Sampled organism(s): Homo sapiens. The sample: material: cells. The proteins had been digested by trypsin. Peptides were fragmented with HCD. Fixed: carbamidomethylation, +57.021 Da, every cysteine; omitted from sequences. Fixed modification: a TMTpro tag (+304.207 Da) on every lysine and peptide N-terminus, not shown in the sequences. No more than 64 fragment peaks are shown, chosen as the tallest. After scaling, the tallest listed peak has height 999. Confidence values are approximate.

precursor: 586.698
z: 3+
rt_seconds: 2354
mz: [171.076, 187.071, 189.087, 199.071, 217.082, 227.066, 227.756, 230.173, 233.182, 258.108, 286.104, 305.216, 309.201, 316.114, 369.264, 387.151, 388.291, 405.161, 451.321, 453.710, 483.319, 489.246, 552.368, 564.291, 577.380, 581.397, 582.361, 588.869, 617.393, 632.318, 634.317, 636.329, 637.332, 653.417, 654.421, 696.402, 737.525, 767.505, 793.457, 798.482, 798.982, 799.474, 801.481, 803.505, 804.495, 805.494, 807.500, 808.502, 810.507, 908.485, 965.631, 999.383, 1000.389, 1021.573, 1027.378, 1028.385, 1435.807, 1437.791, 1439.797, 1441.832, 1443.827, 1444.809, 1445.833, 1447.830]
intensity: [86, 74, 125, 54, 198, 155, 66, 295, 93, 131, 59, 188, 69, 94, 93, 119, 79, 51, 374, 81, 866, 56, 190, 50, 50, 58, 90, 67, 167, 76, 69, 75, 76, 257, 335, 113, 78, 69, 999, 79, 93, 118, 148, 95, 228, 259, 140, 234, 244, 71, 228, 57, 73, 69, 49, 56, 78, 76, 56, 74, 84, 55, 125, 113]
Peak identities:
451.32,y1
582.36,y2
696.40,y3
793.46,y4
908.49,y5
1021.57,y6
737.53,b1
369.26,b1(2+)
965.63,b3
483.32,b3(2+)
588.87,b5(2+)
305.22,tag ion
Proposed peptide: KIDPNMK - 0.99
PTMs: only the fixed ones
Formula: C60[13C]21H139N13[15N]6O20S
Theoretical neutral mass: 1757.0691 Da
Explained intensity: 35%
Bonds covered: 6 of 6
Precursor neutral mass: 1757.072 Da
Residues the ladder does not order: none